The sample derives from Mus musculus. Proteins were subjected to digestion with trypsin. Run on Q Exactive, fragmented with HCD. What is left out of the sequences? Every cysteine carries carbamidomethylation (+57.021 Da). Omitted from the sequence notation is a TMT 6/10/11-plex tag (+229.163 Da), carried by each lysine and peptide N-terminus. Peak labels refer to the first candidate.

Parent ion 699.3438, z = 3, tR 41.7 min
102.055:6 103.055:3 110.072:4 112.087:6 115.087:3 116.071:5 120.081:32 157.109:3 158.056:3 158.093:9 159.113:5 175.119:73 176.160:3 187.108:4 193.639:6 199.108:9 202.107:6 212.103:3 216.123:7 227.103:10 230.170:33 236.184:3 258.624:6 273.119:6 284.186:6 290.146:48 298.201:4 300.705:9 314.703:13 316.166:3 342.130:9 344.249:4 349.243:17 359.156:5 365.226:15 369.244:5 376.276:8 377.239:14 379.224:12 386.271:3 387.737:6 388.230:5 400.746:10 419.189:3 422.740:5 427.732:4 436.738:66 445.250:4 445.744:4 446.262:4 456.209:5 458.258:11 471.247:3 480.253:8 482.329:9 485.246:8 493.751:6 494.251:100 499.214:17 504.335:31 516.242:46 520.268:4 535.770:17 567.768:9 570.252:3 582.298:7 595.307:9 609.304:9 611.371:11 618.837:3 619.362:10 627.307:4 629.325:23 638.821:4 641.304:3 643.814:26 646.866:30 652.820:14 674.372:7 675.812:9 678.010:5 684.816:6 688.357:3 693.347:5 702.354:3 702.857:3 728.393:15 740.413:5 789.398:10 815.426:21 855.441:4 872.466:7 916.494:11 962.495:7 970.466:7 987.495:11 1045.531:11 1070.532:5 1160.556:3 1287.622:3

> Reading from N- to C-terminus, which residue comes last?
The residue is arginine (R).

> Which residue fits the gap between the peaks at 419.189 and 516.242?
The two peaks differ by 97.053; this matches proline (P), residue mass 97.053.

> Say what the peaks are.
175.119 is y1 | 290.146 is y2 | 419.189 is y3 | 516.242 is y4 | 258.624 is y4++ | 629.325 is y5 | 728.393 is y6 | 815.426 is y7 | 962.495 is y8 | 386.271 is b1 | 193.639 is b1++ | 314.703 is b3++ | 379.224 is b4++ | 872.466 is b5 | 436.738 is b5++ | 987.495 is b6 | 494.251 is b6++ | 567.768 is b7++ | 641.304 is b8++ | 684.816 is b9++ | 157.109 is y1-H2O | 158.093 is y1-NH3 | 273.119 is y2-NH3 | 499.214 is y4-NH3 | 1045.531 is y9-CH4SO | 1160.556 is y10-CH4SO | 482.329 is b2-NH3 | 611.371 is b3-NH3 | 740.413 is b4-NH3 | 855.441 is b5-NH3 | 427.732 is b5-H2O++ | 970.466 is b6-NH3 | 485.246 is b6-H2O++ | 1070.532 is b7-CH4SO | 675.812 is b9-H2O++ | 678.010 is precursor-CH4SO+++ | 693.347 is precursor-H2O+++ | 159.113 is int SV-CO | 187.108 is int SV | 199.108 is int PE-CO | 227.103 is int PE | 342.130 is int PED | 102.055 is imm. E | 112.087 is imm. R-NH3 | 120.081 is imm. F | 230.170 is tag ion

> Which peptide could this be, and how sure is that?
1. RLEEDDM(+15.99)FSVLPEDR | 99%

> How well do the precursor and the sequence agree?
The error is 0.0 ppm, given a calculated m/z of 699.3438.

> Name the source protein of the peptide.
ATP-binding cassette sub-family C member 4 (Abcc4, E9Q236), residues 38 to 52.